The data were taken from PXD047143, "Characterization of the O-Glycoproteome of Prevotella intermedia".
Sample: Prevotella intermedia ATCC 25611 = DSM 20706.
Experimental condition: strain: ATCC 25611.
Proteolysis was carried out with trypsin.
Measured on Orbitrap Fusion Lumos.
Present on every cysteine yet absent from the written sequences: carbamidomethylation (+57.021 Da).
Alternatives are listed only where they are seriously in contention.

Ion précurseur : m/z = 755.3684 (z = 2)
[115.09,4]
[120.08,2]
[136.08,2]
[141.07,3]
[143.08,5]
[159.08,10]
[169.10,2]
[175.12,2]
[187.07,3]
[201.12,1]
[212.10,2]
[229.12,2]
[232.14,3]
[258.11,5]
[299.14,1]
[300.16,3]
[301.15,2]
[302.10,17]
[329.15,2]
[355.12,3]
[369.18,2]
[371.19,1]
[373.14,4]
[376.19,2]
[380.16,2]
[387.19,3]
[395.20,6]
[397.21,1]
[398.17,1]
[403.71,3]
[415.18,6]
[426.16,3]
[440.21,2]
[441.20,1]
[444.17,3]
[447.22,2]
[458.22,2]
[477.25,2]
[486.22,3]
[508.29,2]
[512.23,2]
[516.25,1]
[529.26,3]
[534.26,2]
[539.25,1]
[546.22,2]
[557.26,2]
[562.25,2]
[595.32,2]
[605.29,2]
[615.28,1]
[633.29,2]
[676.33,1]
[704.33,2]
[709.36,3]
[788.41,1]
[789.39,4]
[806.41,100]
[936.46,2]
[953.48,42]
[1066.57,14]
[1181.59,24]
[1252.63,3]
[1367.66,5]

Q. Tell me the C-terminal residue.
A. Arginine, symbol R.

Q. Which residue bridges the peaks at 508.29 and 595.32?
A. With a residue mass of 87.03, serine (S) matches the gap of 87.03.

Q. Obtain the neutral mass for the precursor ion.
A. Multiplying (m/z − 1.00728) by 2 gives a neutral mass of 1508.722 Da.

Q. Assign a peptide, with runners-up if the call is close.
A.
1) AAN(deam)ADLFPNSIYGR: 0.99

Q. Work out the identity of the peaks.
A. 115.09 is a2, 120.08 is immonium F, 136.08 is immonium Y, 143.08 is b2, 159.08 is internal-AN(deam)-CO, 175.12 is y1, 187.07 is internal-AN(deam), 201.12 is internal-SI, 212.10 is internal-PN, 229.12 is internal-DL, 232.14 is y2, 258.11 is b3, 299.14 is internal-PNS, 300.16 is internal-ADL, 301.15 is a4, 302.10 is internal-N(deam)AD, 329.15 is b4, 373.14 is internal-AN(deam)AD, 376.19 is internal-DLF, 395.20 is y3, 403.71 is y7++, 415.18 is internal-N(deam)ADL, 426.16 is b5-H2O, 444.17 is b5, 447.22 is internal-ADLF, 477.25 is y8++, 508.29 is y4, 529.26 is a6, 539.25 is b6-H2O, 557.26 is b6, 595.32 is y5, 676.33 is a7, 704.33 is b7, 709.36 is y6, 788.41 is y7-H2O, 789.39 is y7-NH3, 806.41 is y7, 936.46 is y8-NH3, 953.48 is y8, 1066.57 is y9, 1181.59 is y10, 1252.63 is y11, 1367.66 is y12

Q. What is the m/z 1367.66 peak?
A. The ion y12 gives the peak at m/z 1367.66; it corresponds to the last 12 residues (NADLFPNSIYGR), charge 1+.

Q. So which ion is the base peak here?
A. m/z 806.41 is assigned as y7, that is, the last 7 residues (PNSIYGR), charge 1+.

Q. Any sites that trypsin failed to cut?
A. The peptide contains none.